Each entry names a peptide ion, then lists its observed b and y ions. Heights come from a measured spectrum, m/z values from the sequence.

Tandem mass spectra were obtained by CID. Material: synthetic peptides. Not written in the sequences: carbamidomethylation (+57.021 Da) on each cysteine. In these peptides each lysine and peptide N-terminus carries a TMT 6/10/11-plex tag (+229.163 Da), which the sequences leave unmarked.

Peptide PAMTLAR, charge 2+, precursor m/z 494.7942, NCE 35
175.119	31	y1
230.648	49	y4 2+
246.156	4	y2
296.168	1	y5 2+
327.223	2	b1
331.686	3	y6 2+
359.240	6	y3
398.260	13	b2
460.288	87	y4
529.301	17	b3
591.328	13	y5
630.348	30	b4
662.365	100	y6
743.432	41	b5
814.469	48	b6

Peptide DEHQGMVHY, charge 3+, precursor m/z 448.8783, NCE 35
182.081	34	y1
306.153	28	b3 2+
319.140	9	y2
345.197	100	b1
367.668	19	y6 2+
370.182	66	b4 2+
398.693	25	b5 2+
418.208	6	y3
436.198	12	y7 2+
464.213	16	b6 2+
474.240	16	b2
500.719	34	y8 2+
513.747	38	b7 2+
549.249	6	y4
582.277	97	b8 2+
606.270	44	y5
611.299	38	b3
734.329	12	y6

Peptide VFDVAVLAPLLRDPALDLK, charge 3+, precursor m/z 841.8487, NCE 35
329.239	7	b1
376.276	6	y1
476.307	4	b2
489.360	55	y2
591.334	42	b3
604.387	6	y3
635.390	1	y9 2+
690.402	10	b4
691.932	2	y10 2+
717.471	3	y4
740.458	8	y11 2+
761.440	14	b5
762.479	14	b12 2+
775.977	13	y12 2+
788.508	1	y5
819.993	82	b13 2+
860.508	15	b6
882.053	9	y14 2+
885.561	49	y6
904.038	2	b15 2+
917.572	17	y15 2+
960.580	6	b16 2+
967.106	54	y16 2+
973.592	12	b7
1000.588	6	y7
1018.093	100	b17 2+
1024.620	10	y17 2+
1044.629	11	b8
1074.635	5	b18 2+
1098.154	35	y18 2+
1479.910	4	y11
1550.947	1	y12
1638.978	2	b13

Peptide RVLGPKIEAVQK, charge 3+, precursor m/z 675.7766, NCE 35
376.276	29	y1
386.271	7	b1
458.787	3	y6 2+
485.340	3	b2
504.334	14	y2
555.382	24	b6 2+
598.424	20	b3
603.403	13	y3
611.924	26	b7 2+
637.416	5	y7 2+
655.445	100	b4
685.942	9	y8 2+
711.964	17	b9 2+
714.453	12	y9 2+
752.498	3	b5
761.498	16	b10 2+
770.995	11	y10 2+
803.482	13	y5
820.529	22	y11 2+
825.527	26	b11 2+
916.567	8	y6

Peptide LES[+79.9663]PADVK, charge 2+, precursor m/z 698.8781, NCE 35
343.254	7	b1
376.276	22	y1
472.297	15	b2
475.344	65	y2
527.755	1	y7 2+
590.371	11	y3
639.295	5	b3
661.408	7	y4
758.461	100	y5
807.385	4	b5
922.412	37	b6
925.459	4	y6
1021.480	9	b7
1054.502	2	y7

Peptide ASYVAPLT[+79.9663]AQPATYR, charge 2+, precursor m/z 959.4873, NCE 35
301.207	6	b1
338.182	1	y2
388.239	10	b2
403.711	3	y7 2+
439.230	4	y3
494.218	1	y8 2+
510.267	1	y4
550.760	1	y9 2+
551.303	23	b3
599.287	3	y10 2+
607.320	72	y5
634.805	2	y11 2+
650.371	61	b4
684.340	4	y12 2+
721.408	94	b5
735.378	27	y6
765.871	2	y13 2+
806.416	100	y7
809.387	5	y14 2+
818.461	25	b6
931.545	51	b7
987.430	2	y8
1100.514	42	y9
1112.559	3	b8
1183.596	4	b9
1197.566	36	y10
1268.604	36	y11
1311.655	38	b10
1367.672	2	y12
1479.745	1	b12
1530.735	2	y13
1617.767	1	y14
1743.856	5	b14

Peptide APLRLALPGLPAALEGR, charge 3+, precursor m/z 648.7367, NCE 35
232.140	24	y2
273.156	7	y5 2+
301.207	18	b1
334.226	18	b4 2+
357.201	15	y7 2+
361.183	5	y3
390.768	3	b5 2+
413.743	2	y8 2+
426.287	22	b6 2+
474.267	6	y4
482.829	43	b7 2+
490.780	10	y10 2+
511.344	8	b3
531.355	6	b8 2+
545.304	14	y5
547.322	4	y11 2+
559.866	27	b9 2+
582.840	2	y12 2+
616.341	89	y6
639.382	5	y13 2+
664.934	8	b11 2+
667.445	1	b4
700.453	46	b12 2+
713.394	90	y7
717.433	3	y14 2+
735.972	52	b13 2+
773.975	1	y15 2+
780.529	3	b5
792.514	46	b14 2+
822.501	40	y16 2+
826.478	5	y8
851.566	6	b6
857.035	100	b15 2+
883.500	12	y9
885.546	21	b16 2+
964.651	22	b7
980.552	66	y10
1093.636	6	y11
1118.725	5	b9
1164.674	4	y12
1231.809	17	b10
1277.758	7	y13
1470.936	1	b13